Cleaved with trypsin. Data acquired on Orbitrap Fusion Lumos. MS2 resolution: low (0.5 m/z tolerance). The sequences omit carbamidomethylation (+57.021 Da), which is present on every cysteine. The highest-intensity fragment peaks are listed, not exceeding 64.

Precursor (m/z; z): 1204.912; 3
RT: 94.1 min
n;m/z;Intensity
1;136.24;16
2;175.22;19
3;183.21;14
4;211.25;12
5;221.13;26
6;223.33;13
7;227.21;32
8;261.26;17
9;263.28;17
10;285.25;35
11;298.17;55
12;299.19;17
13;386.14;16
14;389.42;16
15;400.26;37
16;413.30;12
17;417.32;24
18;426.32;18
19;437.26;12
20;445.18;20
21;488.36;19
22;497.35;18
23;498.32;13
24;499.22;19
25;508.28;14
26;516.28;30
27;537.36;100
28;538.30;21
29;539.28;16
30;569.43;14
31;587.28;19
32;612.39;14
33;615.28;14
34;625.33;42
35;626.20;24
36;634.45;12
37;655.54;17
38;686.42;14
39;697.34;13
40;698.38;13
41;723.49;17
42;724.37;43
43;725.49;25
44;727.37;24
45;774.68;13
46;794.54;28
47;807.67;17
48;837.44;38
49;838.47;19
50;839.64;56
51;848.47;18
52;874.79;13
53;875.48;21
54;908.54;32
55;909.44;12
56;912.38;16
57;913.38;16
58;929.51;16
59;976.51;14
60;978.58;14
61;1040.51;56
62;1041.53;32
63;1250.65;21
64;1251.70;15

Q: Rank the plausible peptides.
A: M[Oxidation]HTLLDNAQPLPEAFAVAPYYEM[Oxidation]ALAADHPQR
Conf.: confident, 99%

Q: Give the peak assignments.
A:
537.36 y4
839.64 y14²⁺
1040.51 b9
400.26 y3
285.25 y2-H2O or b2
1041.53 b9 M+1
794.54 y7
727.37 b6
538.30 y4 M+1
1250.65 b11
175.22 y1
499.22 b4
723.49 y6
912.38 b8
386.14 b3
136.24 imm. Y
1251.70 b11 M+1
612.39 b5
978.58 y9
569.43 b10²⁺
774.68 b14²⁺

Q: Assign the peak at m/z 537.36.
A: Assignment for m/z 537.36: y4, i.e. the last 4 residues (HPQR), charge 1+.

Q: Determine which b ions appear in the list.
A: b3, b4, b5, b6, b8, b9, b10, b11 and b14.

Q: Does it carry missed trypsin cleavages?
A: Count: 0.